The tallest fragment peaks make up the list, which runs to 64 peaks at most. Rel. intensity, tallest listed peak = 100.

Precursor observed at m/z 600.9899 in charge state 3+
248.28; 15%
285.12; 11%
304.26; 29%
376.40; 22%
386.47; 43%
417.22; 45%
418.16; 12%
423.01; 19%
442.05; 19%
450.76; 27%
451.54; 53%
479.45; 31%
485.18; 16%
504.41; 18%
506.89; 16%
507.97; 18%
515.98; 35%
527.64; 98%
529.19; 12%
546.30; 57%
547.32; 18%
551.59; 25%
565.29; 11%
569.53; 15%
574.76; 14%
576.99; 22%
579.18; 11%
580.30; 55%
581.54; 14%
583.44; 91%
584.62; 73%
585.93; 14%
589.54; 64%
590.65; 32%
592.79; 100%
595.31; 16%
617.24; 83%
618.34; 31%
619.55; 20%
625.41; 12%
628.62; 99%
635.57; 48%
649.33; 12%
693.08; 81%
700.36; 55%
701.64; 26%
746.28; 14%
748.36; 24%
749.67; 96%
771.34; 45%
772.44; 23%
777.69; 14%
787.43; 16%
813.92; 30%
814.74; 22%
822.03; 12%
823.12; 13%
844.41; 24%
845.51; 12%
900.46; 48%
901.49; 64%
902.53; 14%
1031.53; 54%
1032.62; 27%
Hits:
- [TMT6plex]-ELEVAEGGK[Acetyl]AELER 99%
PTMs: a TMT 6/10/11-plex tag on the N-terminus and acetylation on K9 | Theoretical neutral mass: 1799.9468 Da | Matched intensity: 54% | Bonds covered: 10 of 13 | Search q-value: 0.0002 | Order not shown by the fragments: E1-V4
Fragment annotation:
  304.26 y(2)
  417.22 y(3)
  546.30 y(4)
  617.24 y(5)
  787.43 y(6)
  844.41 y(7)
  423.01 y(7)++
  901.49 y(8)
  451.54 y(8)++
  515.98 y(9)++
  551.59 y(10)++
  700.36 b(4)
  771.34 b(5)
  900.46 b(6)
  479.45 b(7)++
  507.97 b(8)++
  592.79 b(9)++
  628.62 b(10)++
  693.08 b(11)++
  749.67 b(12)++
  813.92 b(13)++
  529.19 y(4)-NH3
  506.89 y(9)-H2O++
  418.16 y(3) 13C
  547.32 y(4) 13C
  618.34 y(5) 13C
  772.44 b(5) 13C
  845.51 y(7) 13C
  902.53 y(8) 13C

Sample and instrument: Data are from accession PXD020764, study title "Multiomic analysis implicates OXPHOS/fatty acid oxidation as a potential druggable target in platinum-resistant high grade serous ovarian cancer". Sample species: Homo sapiens. Cell lysates digested, acetyl-lysine peptides enriched with an antibody, TMT-10plex labelled with a pooled bridge channel, analysed by LC-MS/MS on an Orbitrap Fusion. Proteins were cut into peptides with trypsin. Note that the data were acquired on Orbitrap Fusion with CID fragmentation. Fragment m/z values are accurate only to about 0.5.